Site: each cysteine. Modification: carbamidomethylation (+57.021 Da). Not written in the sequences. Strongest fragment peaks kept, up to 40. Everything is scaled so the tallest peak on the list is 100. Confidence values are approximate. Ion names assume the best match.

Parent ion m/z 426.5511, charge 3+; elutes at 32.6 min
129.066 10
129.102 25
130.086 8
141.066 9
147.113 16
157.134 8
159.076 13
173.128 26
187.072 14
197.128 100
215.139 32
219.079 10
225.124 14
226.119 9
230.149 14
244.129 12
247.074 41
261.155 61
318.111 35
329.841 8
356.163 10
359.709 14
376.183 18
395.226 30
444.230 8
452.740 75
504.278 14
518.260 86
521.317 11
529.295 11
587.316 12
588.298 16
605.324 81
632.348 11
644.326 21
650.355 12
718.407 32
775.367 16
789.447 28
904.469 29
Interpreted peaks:
- y1-H2O, 129.10
- y1-NH3, 130.09
- y1, 147.11
- int. DA-CO, 159.08
- int. DA, 187.07
- a2, 215.14
- int. MD-CO, 219.08
- b2-H2O, 225.12
- int. TK, 230.15
- y2-NH3, 244.13
- int. MD, 247.07
- y2, 261.16
- int. MDA, 318.11
- b3-H2O, 356.16
- y6(2+), 359.71
- y3, 376.18
- y7(2+), 395.23
- y8-NH3(2+), 444.23
- y8(2+), 452.74
- y4, 504.28
- y9(2+), 518.26
- y5-H2O, 587.32
- y5-NH3, 588.30
- y5, 605.32
- y6, 718.41
- y7, 789.45
- y8, 904.47
Peptide matches:
- ELMDAITKDNK: confident
Chemical formula: C53H92N14O20S; Calculated mass: 1276.6333 Da; Explained intensity: 75%; Cleavages seen: 9 of 10; Neutral mass: 1276.631 Da; Order not fixed by the main ion series: E1-L2

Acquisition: The sample comes from Homo sapiens. Protease used: trypsin. The experiment used HCD for fragmentation.